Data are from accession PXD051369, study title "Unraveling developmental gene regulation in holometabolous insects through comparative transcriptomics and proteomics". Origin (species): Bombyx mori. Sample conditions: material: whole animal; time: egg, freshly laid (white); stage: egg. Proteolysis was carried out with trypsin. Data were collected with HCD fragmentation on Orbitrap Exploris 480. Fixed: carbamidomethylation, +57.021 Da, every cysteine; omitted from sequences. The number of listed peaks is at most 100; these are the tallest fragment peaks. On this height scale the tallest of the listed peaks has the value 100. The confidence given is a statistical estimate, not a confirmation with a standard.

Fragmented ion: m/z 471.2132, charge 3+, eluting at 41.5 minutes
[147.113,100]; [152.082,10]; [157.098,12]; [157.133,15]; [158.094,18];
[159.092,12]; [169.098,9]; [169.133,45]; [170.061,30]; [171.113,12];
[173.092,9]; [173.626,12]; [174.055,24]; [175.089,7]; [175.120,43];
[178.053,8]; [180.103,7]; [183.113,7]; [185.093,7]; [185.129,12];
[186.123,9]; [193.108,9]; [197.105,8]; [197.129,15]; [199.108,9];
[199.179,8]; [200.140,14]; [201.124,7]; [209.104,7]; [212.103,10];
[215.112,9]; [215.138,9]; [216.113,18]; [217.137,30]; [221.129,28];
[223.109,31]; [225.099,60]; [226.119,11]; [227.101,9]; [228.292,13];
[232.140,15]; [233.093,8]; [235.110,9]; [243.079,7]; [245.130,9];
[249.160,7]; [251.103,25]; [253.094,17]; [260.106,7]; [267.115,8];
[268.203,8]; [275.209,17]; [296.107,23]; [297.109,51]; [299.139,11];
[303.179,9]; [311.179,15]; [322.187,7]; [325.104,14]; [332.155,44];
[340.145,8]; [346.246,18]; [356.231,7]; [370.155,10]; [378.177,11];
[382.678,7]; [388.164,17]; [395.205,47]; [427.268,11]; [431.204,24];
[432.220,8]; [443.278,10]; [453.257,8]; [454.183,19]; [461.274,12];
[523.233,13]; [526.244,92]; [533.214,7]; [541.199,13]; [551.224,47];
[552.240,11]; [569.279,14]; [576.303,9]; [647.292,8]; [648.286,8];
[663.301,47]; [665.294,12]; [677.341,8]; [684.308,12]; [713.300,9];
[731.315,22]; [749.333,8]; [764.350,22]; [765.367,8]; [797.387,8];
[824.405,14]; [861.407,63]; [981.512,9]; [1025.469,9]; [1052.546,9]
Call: HSYYPTHMYGR, 99%
Modified residues: none | Monoisotopic mass: 1410.6139 Da | Precursor error: +2.7 ppm | Matched intensity: 38% | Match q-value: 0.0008 | Measured neutral mass: 1410.618 Da | Peptide ends: one end was not made by the enzyme
Explained peaks: 158.094 is y1-NH3, 175.120 is y1, 197.105 is a2, 215.112 is y2-NH3, 225.099 is b2, 232.140 is y2, 267.115 is b4-H2O++, 332.155 is y5++, 370.155 is b3-H2O, 378.177 is y3-NH3, 382.678 is y6++, 388.164 is b3, 395.205 is y3, 431.204 is y7++, 523.233 is a4, 526.244 is y4, 533.214 is b4-H2O, 551.224 is b4, 648.286 is b5, 663.301 is y5, 731.315 is b6-H2O, 749.333 is b6, 764.350 is y6, 861.407 is y7